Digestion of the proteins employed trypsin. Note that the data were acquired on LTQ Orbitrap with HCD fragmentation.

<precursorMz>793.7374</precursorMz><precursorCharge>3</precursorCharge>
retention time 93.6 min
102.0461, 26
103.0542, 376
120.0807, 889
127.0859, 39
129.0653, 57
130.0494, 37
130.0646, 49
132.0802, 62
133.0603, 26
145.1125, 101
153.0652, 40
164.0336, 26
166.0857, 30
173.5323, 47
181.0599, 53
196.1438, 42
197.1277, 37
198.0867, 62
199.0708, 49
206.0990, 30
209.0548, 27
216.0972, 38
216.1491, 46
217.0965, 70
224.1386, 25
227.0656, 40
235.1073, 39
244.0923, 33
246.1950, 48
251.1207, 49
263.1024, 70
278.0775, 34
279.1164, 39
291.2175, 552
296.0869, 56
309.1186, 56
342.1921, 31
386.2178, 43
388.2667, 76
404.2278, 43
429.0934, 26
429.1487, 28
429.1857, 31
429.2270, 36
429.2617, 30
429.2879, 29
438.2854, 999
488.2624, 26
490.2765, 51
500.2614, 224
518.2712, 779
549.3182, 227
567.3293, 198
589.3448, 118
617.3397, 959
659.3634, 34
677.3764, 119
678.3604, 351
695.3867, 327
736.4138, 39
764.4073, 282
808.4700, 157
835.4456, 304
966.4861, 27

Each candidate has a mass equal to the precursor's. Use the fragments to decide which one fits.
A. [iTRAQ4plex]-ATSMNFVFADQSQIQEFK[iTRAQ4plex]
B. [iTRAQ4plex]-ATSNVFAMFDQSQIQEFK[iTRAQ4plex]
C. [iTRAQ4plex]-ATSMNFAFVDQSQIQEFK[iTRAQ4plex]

Answer: B, [iTRAQ4plex]-ATSNVFAMFDQSQIQEFK[iTRAQ4plex]. Matched b and y ions per candidate: 7 for A, 12 for B and 7 for C.

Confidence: high, 99%
Peak labels: 120.0807 imm(F), 198.0867 int(QS-18), 216.0972 int(QS), 216.1491 b1, 235.1073 int(FD-28), 244.0923 int(DQ), 251.1207 int(MF-28), 263.1024 int(FD), 279.1164 int(MF), 291.2175 y1, 386.2178 b3-18, 404.2278 b3, 438.2854 y2, 490.2765 a4, 500.2614 b4-18, 518.2712 b4, 549.3182 y3-18, 567.3293 y3, 589.3448 a5, 617.3397 b5, 677.3764 y4-18, 678.3604 y4-17, 695.3867 y4, 736.4138 a6, 764.4073 b6, 808.4700 y5, 835.4456 b7, 966.4861 b8